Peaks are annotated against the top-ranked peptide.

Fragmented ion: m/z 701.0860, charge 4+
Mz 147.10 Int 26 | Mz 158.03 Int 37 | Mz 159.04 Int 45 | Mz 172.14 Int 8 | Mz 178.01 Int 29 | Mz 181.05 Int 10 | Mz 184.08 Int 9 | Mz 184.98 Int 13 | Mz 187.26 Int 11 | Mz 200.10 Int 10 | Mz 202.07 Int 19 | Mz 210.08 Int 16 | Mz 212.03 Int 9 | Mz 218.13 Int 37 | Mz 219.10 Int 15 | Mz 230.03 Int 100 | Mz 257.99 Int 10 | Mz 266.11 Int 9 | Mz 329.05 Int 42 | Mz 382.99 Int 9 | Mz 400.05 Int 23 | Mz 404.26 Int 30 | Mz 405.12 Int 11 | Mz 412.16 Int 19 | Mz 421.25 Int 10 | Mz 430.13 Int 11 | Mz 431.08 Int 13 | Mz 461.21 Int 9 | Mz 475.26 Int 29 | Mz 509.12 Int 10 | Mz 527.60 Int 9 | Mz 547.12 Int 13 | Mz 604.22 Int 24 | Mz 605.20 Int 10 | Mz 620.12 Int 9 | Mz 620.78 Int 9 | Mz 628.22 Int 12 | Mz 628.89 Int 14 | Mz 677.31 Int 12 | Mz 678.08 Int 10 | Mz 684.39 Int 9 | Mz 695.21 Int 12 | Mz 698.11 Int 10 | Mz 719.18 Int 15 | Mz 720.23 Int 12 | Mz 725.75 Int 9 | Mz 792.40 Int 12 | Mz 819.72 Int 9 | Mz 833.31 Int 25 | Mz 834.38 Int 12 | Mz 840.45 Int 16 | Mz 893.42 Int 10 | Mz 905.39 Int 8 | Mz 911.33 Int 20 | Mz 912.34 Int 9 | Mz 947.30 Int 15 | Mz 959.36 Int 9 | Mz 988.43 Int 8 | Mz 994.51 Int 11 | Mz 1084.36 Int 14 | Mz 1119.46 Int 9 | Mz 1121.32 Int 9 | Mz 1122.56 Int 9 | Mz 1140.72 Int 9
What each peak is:
  147.10 y1+
  218.13 y2+
  404.26 y3+
  475.26 y4+
  604.22 y5+
  719.18 y6+
  833.31 y7+
  947.30 y8+
  230.03 b2+
  329.05 b3+
  400.05 b4+
  547.12 b5+
  911.33 b8+
  200.10 y2-H2O+
  212.03 b2-H2O+
  628.22 b6-H2O+
  893.42 b8-H2O+
  1122.56 b10-H2O+
  202.07 a2+
  159.04 immonium W
  405.12 y3+ 13C
  605.20 y5+ 13C
  834.38 y7+ 13C
  912.34 b8+ 13C
Sequence: [Carbamidomethyl]-GDVAFVKHQTVTQNTNGNNDEAWAK, probability 70%; else other, probability 30%

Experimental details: Protease: trypsin. Fragmentation type: HCD. Expect fragment mass errors of up to 0.5 m/z.